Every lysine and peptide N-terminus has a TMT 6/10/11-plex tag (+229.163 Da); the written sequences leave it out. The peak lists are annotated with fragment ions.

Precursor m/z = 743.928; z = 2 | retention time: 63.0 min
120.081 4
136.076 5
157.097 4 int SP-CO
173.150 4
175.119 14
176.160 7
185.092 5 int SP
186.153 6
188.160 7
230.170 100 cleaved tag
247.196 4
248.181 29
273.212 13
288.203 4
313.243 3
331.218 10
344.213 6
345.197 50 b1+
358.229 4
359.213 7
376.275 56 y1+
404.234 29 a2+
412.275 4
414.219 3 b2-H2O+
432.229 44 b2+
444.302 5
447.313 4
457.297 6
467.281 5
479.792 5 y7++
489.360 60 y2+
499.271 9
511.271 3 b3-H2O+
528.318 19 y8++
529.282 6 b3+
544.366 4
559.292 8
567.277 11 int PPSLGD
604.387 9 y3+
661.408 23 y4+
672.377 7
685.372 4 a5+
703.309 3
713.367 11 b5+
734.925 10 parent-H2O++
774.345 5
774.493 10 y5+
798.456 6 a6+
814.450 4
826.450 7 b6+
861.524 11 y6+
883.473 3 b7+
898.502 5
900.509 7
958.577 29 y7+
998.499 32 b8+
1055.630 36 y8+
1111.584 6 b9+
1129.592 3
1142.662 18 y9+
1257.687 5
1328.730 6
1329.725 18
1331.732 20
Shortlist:
1. DSPPSLGDLK [0.99]
Formula: C60[13C]8H113N13[15N]2O21
Intensity explained: 71%
Backbone bonds with an ion: 9 of 9
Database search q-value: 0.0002
Source protein: IP12282p (CG13657, Q9VBT4)
Protein positions: 155-164
Measured neutral mass: 1485.841 Da

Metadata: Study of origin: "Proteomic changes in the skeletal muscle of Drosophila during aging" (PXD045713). The analysed material came from Drosophila melanogaster. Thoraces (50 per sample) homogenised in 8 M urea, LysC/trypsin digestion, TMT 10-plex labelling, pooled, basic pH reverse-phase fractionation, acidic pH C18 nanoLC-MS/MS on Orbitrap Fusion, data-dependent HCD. The sample: run type: fraction series; strain: w1118; material: thorax (skeletal muscle), male; mixed conditions: age 1 week and 8 weeks; fraction: 14. Proteins were subjected to digestion with trypsin. Instrument: Orbitrap Fusion; fragmentation: HCD.